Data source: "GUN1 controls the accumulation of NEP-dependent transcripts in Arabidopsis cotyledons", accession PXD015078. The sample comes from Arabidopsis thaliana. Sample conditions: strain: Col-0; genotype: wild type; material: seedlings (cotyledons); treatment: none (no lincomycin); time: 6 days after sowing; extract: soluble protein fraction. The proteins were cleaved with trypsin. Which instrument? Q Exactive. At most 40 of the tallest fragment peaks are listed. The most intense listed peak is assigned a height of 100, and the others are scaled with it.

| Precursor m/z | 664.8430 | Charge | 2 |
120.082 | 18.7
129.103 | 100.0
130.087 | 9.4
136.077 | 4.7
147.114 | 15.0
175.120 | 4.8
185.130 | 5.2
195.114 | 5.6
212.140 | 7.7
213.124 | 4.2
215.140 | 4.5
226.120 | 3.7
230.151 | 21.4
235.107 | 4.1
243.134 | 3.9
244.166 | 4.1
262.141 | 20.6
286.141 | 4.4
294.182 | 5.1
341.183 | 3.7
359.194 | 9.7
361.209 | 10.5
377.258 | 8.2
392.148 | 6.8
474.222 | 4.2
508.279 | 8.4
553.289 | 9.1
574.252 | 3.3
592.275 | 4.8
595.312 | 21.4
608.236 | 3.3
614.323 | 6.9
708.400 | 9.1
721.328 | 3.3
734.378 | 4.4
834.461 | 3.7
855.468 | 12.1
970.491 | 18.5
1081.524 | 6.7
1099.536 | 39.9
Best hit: TKEDFISFVDK [0.99]
PTMs: none | Formula: C61H93N13O20 | Theoretical neutral mass: 1327.6660 Da | Precursor error: +4.1 ppm | Share of listed intensity explained: 82% | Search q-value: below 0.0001 | Order not fixed by the main ion series: none
Interpreted peaks:
120.082 → imm(F)
129.103 → y_1-H2O
130.087 → y_1-NH3
147.114 → y_1
212.140 → b_2-H2O
213.124 → b_2-NH3
230.151 → b_2
235.107 → int. SF
262.141 → y_2
341.183 → b_3-H2O
359.194 → b_3
361.209 → y_3
392.148 → int. EDF
474.222 → b_4
508.279 → y_4
595.312 → y_5
614.323 → y_10^2
708.400 → y_6
734.378 → b_6
855.468 → y_7
970.491 → y_8
1081.524 → y_9-H2O
1099.536 → y_9